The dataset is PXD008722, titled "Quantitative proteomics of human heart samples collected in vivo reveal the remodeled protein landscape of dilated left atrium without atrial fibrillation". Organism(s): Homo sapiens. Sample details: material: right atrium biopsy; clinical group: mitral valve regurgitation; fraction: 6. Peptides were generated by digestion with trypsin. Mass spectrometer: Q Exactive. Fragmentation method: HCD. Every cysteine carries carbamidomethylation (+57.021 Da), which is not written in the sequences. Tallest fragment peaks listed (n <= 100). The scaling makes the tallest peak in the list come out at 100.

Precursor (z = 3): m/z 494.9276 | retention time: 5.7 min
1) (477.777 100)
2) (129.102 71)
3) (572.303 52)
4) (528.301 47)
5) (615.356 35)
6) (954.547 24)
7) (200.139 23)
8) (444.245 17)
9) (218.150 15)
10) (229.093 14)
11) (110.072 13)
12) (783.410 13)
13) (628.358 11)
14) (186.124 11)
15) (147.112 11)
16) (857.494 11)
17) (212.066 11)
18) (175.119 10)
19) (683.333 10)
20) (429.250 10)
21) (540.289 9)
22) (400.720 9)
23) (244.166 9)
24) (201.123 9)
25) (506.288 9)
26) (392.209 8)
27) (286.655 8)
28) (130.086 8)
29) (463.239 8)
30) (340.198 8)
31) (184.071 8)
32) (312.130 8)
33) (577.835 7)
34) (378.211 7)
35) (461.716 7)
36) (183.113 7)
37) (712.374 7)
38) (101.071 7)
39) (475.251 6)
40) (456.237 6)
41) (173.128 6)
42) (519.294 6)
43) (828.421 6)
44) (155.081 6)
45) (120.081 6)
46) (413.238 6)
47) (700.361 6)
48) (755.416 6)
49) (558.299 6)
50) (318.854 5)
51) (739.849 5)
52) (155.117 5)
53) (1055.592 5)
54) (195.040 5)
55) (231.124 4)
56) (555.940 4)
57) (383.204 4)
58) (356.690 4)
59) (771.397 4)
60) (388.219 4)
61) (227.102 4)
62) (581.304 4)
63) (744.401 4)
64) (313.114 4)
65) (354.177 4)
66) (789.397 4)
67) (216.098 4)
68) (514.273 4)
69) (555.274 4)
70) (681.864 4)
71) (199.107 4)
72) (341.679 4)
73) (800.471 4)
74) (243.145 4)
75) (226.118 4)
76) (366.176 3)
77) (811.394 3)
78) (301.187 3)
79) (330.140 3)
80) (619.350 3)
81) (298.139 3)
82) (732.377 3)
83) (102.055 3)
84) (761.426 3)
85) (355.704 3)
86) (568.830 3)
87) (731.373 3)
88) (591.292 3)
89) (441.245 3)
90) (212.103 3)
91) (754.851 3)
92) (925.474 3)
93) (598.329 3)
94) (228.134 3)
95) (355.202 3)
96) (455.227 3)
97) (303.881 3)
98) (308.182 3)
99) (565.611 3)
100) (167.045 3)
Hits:
1. KRDGTPGAQPSSGPK	near certain
Mods: none; Chemical formula: C61H103N21O22; Monoisotopic mass: 1481.7587 Da; Explained intensity: 33%; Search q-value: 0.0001; Source protein: KN motif and ankyrin repeat domain-containing protein 3 (KANK3, Q6NY19); Position in protein: 451-465; Protein's organism: Homo sapiens; Measured neutral mass: 1481.761 Da; Order not shown by the fragments: K1-T5
Fragment matches: 101.071 [immonium Q], 129.102 [y(1)-H2O], 130.086 [y(1)-NH3], 147.112 [y(1)], 226.118 [internal PGA], 244.166 [y(2)], 286.655 [y(6)++], 301.187 [y(3)], 341.679 [y(7)-H2O++], 354.177 [internal PGAQ], 356.690 [b(7)++], 383.204 [b(3)-NH3], 388.219 [y(4)], 392.209 [b(8)++], 456.237 [b(9)++], 463.239 [y(10)++], 475.251 [y(5)], 540.289 [b(5)-H2O], 555.274 [y(6)-NH3], 558.299 [b(5)], 572.303 [y(6)], 683.333 [y(7)-NH3], 700.361 [y(7)], 712.374 [b(7)], 755.416 [a(8)], 771.397 [y(8)], 783.410 [b(8)], 811.394 [y(9)-NH3], 828.421 [y(9)], 925.474 [y(10)]